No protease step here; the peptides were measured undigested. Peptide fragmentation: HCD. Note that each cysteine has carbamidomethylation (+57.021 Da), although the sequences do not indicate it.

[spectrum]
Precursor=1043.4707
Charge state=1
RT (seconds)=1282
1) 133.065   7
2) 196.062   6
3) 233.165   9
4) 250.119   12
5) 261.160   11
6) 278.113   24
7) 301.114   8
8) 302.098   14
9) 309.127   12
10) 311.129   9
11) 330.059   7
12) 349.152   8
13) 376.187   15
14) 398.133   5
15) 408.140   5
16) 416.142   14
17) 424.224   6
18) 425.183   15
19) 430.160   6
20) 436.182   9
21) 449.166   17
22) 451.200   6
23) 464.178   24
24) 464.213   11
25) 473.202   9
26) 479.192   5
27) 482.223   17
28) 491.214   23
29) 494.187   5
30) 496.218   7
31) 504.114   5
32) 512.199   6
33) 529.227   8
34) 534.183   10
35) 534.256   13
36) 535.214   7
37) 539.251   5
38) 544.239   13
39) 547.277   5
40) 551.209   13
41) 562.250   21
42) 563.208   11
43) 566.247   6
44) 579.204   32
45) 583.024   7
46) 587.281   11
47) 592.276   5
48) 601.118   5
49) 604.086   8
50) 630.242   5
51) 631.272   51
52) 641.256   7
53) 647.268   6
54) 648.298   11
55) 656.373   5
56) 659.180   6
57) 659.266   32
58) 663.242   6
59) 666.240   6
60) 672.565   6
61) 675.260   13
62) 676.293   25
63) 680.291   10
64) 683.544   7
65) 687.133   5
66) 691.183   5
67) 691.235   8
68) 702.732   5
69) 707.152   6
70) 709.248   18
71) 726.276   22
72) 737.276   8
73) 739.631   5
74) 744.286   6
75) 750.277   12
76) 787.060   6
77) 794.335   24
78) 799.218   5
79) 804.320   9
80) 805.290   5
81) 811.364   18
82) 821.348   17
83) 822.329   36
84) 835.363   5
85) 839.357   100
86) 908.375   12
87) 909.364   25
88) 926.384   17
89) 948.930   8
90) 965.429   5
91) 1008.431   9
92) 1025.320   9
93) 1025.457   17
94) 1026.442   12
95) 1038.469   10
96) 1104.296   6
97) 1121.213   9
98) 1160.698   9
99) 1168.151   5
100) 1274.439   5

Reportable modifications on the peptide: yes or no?
None to report.

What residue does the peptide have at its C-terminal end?
Valine, symbol V.

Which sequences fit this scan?
- FIDDANYSV - 99%

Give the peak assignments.
233.165 = a2, 261.160 = b2, 301.114 = int(DAN), 302.098 = int(DDA), 349.152 = int(ANY), 376.187 = b3, 416.142 = int(DDAN), 436.182 = int(ANYS), 464.178 = int(DANY), 464.213 = y4-H2O, 473.202 = b4-H2O, 482.223 = y4, 491.214 = b4, 534.256 = a5, 544.239 = b5-H2O, 562.250 = b5, 648.298 = a6, 659.266 = b6-NH3, 676.293 = b6, 811.364 = a7, 821.348 = b7-H2O, 822.329 = b7-NH3, 839.357 = b7, 908.375 = b8-H2O, 909.364 = b8-NH3, 926.384 = b8, 1025.457 = precursor-H2O, 1026.442 = precursor-NH3

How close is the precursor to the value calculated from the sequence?
Since the calculated m/z is 1043.4680, the error works out to +2.6 ppm.

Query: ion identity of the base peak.
The ion observed at m/z 839.357 is b7. It represents the first 7 residues (FIDDANY), charge 1+.

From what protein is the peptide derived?
Antizyme inhibitor 1 (AZIN1, O14977), residues 4 to 12.